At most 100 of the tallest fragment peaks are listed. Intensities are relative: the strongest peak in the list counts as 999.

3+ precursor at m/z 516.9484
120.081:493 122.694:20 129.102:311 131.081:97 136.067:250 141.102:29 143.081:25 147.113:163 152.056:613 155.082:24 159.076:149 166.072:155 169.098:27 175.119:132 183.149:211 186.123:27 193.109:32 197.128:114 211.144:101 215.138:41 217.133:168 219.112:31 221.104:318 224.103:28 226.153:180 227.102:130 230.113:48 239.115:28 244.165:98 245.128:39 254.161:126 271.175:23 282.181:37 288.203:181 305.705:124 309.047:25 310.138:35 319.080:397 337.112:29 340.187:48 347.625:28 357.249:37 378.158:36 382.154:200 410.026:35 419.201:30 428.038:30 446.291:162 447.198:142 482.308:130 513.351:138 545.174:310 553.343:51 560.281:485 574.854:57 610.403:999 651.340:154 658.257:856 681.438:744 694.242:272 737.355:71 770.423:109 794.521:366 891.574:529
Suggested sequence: HT[Phospho]PELPLAPRPLK (confidence 98%)
Elemental formula: C68H114N19O20P | Bond coverage: 9 of 12 | Taxon: Homo sapiens | Order taken from the database: H1-T2, P3-E4, P11-L12
Assigned peaks: 610.403 y5, 658.257 b5, 681.438 y6, 891.574 y8, 560.281 b5-H3PO4, 319.080 b2, 794.521 y7, 221.104 b2-H3PO4, 129.102 y1-H2O, 545.174 b4, 183.149 internal LP-CO, 147.113 y1, 446.291 y8 2+, 447.198 b4-H3PO4, 513.351 y4, 227.102 internal PE, 254.161 internal PR, 305.705 y5 2+, 770.423 b7-H3PO4, 211.144 internal LP, 340.187 internal PEL, 357.249 y3, 282.181 internal PLA, 378.158 b6 2+, 141.102 internal AP-CO, 224.103 b4-H3PO4 2+, 169.098 internal AP

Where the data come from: Species: Homo sapiens. Sample details: material: cancer cell line. enzyme=trypsin. The data come from Q Exactive Plus.